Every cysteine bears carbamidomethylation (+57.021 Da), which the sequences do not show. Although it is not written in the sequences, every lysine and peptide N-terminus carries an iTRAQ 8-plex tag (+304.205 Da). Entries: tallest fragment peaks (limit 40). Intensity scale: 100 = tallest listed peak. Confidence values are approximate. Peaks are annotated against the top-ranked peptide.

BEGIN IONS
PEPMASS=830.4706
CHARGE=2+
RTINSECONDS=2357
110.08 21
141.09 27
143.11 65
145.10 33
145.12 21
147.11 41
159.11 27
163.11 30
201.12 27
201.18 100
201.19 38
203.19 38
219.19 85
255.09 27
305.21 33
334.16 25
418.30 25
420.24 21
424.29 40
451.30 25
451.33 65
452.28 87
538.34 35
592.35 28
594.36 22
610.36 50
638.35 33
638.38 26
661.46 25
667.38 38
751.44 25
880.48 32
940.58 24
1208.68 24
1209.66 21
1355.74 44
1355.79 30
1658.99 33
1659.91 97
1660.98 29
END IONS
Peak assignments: cleaved tag at 305.21 | a1 at 424.29 | y1 at 451.33 | b1 at 452.28 | y2 at 538.34 | a2 at 610.36 | b2 at 638.35 | y3 at 667.38 | b3 at 751.44 | b4 at 880.48 | y7 at 1208.68 | b7 at 1209.66
Likeliest peptide: FWIEIESK (confidence 0.99)
Elemental formula: C65[13C]14H122N16[15N]2O20
Monoisotopic mass: 1658.9493 Da
Precursor mass error: -13.6 ppm
Explained intensity: 32%
Backbone bonds with an ion: 7 of 7
Observed mass: 1658.927 Da
Residues whose order the peaks leave open: none

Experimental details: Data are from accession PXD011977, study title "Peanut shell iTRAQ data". The sample was obtained from Arachis hypogaea. The sample: run type: fraction series; material: shell; extract: high-pH reversed-phase peptide fraction; itraq channels: mixed treatment conditions. Protease for the digest: trypsin. Instrument used: TripleTOF 5600.